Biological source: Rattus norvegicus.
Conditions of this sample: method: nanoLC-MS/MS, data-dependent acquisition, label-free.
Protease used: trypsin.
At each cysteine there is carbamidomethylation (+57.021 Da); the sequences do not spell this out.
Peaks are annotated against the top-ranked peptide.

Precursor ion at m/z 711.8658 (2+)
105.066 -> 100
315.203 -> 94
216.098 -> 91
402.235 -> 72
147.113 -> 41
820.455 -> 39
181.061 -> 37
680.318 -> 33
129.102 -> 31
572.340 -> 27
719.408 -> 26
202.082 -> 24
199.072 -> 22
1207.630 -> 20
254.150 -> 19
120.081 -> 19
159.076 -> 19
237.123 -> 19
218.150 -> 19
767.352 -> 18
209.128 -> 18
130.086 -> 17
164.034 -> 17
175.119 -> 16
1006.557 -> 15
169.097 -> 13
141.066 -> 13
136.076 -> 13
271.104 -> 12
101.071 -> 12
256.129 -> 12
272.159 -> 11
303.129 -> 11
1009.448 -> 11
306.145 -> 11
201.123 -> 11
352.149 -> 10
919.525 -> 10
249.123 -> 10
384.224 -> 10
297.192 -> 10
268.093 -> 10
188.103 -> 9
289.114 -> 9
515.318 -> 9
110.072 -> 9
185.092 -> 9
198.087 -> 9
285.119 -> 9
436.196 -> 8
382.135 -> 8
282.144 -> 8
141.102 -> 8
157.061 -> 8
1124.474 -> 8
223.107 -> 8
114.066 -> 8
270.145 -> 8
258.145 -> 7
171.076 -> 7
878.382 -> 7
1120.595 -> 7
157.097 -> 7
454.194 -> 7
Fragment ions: y1 (147.11) | y2 (218.15) | y3 (315.20) | y4 (402.24) | y5 (515.32) | y6 (572.34) | y7 (719.41) | y8 (820.46) | y9 (919.53) | y10 (1006.56) | y11 (1120.60) | y12 (1207.63) | b2 (216.10) | b3 (303.13) | y1-18 (129.10) | y1-17 (130.09) | y2-17 (201.12) | y3-18 (297.19) | y4-18 (384.22) | b2-18 (198.09) | b2-17 (199.07) | b3-18 (285.12) | a2 (188.10) | int(PA-28) (141.10) | int(SP-28) (157.10) | int(PA) (169.10) | int(SP) (185.09) | int(SN) (202.08) | int(TF) (249.12) | int(SPA) (256.13) | int(GIS) (258.15) | int(SNS-18) (271.10) | int(SNS) (289.11) | int(TFG) (306.15) | Imm-Q (101.07) | Imm-F (120.08)
Interpretation: SQSNSVTFGISPAK
Assignment confidence: very strong, 99%
Alternative assignments: none
Modifications: none | Theoretical neutral mass: 1421.7151 Da | Precursor mass error: +1.4 ppm | Intensity explained: 63% | Protein match: Complement C8 alpha chain (C8a, D3ZWD6) | Species: Rattus norvegicus | Precursor neutral mass: 1421.717 Da